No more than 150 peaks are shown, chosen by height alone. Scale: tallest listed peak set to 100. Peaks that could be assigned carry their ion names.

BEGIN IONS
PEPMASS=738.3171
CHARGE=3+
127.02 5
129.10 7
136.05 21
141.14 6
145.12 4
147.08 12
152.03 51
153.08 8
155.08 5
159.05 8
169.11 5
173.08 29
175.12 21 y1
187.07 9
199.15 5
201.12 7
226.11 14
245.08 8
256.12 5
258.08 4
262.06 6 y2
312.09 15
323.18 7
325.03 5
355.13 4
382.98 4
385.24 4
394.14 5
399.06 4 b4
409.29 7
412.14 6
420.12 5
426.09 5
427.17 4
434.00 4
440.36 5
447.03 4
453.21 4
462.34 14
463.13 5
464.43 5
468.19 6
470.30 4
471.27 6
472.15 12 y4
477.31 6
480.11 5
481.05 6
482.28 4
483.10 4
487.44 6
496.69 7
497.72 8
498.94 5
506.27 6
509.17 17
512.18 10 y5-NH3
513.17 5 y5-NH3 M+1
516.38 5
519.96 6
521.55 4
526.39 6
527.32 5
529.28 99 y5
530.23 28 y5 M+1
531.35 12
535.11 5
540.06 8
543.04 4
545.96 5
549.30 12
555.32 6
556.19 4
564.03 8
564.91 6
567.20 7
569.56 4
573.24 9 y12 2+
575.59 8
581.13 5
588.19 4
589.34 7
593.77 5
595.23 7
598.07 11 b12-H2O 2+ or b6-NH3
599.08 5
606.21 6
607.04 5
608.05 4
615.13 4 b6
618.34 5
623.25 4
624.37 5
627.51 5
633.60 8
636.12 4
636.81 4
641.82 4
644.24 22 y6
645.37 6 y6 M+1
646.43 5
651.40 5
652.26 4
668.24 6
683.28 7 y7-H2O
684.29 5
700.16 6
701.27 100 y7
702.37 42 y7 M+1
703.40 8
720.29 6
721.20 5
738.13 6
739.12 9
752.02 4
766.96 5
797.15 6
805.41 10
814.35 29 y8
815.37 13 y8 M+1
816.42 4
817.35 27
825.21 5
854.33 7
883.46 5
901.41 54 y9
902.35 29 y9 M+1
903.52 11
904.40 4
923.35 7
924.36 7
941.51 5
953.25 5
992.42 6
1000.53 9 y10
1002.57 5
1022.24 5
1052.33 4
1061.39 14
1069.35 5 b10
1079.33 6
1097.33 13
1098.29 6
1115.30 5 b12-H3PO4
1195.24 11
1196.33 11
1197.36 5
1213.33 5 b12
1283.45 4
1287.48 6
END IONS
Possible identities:
#1 S[+79.9663]SSGSEHSTEGSVSLGDGPLSR | long shot, 25%
#2 SS[+79.9663]SGSEHSTEGSVSLGDGPLSR | long shot, 25%
#3 SSS[+79.9663]GSEHSTEGSVSLGDGPLSR | long shot, 20%
#4 SSSGS[+79.9663]EHSTEGSVSLGDGPLSR | long shot, 15%
Positional isomers that this scan does not fully resolve.
Organism: Mus musculus
Measured neutral mass: 2211.929 Da

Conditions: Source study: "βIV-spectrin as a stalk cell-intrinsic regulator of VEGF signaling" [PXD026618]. Sample: Mus musculus. Recorded for this sample: material: endothelial cells; extract: phosphopeptide enrichment, Fe-NTA. Mass spectrometer: Orbitrap Fusion Lumos. The fragment scans are low resolution (about ±0.5 m/z).